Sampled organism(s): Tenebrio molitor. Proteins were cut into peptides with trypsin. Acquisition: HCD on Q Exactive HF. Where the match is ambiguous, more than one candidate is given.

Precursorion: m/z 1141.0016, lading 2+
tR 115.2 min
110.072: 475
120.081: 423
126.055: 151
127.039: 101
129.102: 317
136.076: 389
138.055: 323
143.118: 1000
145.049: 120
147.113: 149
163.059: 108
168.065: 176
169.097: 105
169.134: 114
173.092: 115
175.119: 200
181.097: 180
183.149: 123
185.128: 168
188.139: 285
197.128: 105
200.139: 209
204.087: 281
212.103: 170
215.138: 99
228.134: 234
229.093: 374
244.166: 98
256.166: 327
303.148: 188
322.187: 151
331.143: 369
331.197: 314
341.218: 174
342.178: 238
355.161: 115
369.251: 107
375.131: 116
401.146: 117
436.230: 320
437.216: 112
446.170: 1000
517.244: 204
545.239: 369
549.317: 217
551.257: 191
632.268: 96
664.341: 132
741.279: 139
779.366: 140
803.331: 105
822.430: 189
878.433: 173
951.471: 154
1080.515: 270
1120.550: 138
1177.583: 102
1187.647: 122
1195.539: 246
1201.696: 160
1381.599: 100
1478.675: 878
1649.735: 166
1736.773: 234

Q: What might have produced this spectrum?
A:
  [+57.0215]-LC[+57.0215]DVSGNPWDEEC[+57.0215]LLNFR | 90%

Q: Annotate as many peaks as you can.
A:
* 120.081 = immonium F
* 143.118 = a1
* 175.119 = y1
* 200.139 = int LN-CO
* 212.103 = int NP
* 228.134 = int LN
* 303.148 = a2
* 322.187 = y2
* 331.143 = b2
* 341.218 = int LLN
* 375.131 = int C[+57.0215]DV
* 436.230 = y3
* 446.170 = b3
* 517.244 = a4
* 545.239 = b4
* 549.317 = y4
* 632.268 = b5
* 803.331 = b7
* 822.430 = y6
* 951.471 = y7
* 1080.515 = y8
* 1195.539 = y9
* 1478.675 = y11
* 1649.735 = y13
* 1736.773 = y14

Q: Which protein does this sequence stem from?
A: Uncharacterized protein (GEV33_013483, A0A8J6H768), residues 440 to 457.